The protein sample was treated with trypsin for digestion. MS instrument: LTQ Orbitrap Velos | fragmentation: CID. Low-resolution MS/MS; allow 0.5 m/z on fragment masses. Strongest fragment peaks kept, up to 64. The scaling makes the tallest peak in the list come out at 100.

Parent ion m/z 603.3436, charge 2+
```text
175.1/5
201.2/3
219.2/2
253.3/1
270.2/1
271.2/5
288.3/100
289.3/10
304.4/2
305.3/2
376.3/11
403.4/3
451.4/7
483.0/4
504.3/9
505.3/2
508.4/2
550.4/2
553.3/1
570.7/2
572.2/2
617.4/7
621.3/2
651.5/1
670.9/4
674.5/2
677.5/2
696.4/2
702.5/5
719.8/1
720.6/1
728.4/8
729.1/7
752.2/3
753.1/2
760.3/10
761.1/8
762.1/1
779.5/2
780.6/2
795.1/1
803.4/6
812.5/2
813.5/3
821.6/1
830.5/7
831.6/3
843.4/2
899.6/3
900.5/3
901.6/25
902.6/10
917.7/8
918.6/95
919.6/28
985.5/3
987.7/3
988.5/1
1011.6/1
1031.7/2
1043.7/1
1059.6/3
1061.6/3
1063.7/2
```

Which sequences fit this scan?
{"(+304.21)-AQLGEDIR": "secure"}

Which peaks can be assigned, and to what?
y1 (175.1), y2-17 (271.2), y2 (288.3), b1 (376.3), y3 (403.4), b2 (504.3), b2 isotope (505.3), b3 (617.4), b4 (674.5), y6 (702.5), b5 (803.4), y7-17 (813.5), y7 (830.5), y7 isotope (831.6), b6-18 (900.5), b6-17 (901.6), b6-17 isotope (902.6), b6 (918.6), b6 isotope (919.6), b7 (1031.7)

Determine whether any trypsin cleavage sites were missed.
No, none.

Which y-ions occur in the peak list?
y1, y2, y3, y6 and y7.

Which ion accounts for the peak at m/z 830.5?
What appears at m/z 830.5 is y7, namely the last 7 residues (QLGEDIR), charge 1+.